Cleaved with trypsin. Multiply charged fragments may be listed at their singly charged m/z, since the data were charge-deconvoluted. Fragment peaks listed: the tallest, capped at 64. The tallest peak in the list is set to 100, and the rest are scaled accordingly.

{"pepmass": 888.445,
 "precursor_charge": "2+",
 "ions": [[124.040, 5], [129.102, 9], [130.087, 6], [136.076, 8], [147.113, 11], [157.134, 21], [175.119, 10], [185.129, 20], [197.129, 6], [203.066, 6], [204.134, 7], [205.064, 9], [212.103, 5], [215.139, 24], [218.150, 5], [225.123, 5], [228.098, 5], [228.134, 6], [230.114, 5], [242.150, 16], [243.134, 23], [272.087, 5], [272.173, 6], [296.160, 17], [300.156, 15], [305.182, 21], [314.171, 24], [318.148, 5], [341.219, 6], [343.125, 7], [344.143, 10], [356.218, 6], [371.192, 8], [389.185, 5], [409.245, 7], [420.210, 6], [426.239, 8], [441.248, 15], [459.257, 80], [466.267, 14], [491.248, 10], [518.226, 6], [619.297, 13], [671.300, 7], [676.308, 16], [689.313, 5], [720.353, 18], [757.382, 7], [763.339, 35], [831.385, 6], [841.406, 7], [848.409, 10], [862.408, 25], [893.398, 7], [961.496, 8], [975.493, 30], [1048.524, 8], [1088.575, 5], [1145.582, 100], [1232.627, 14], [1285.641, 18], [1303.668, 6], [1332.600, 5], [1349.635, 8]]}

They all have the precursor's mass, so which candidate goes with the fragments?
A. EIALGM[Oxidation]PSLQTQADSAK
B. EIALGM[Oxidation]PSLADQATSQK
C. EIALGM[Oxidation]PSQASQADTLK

A: EIALGM[Oxidation]PSLQTQADSAK.

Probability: 0.99
Fragment assignments:
1145.582,y11
215.139,a2
314.171,b3
243.134,b2
305.182,y3
157.134,internal IA-CO
185.129,internal IA
720.353,y7
1285.641,b12
296.160,b3-H2O
242.150,internal LQ
466.267,b5-H2O
147.113,y1
848.409,y8
491.248,y5
129.102,y1-H2O
205.064,internal GM[Oxidation]
1048.524,y10
1349.635,y13
961.496,y9
409.245,b4-H2O
203.066,internal DS
831.385,y8-NH3
130.087,y1-NH3
420.210,y4
389.185,internal ALGM[Oxidation]
225.123,b2-H2O
212.103,internal QT-H2O
318.148,internal LGM[Oxidation]
230.114,internal QT
218.150,y2
1332.600,y13-NH3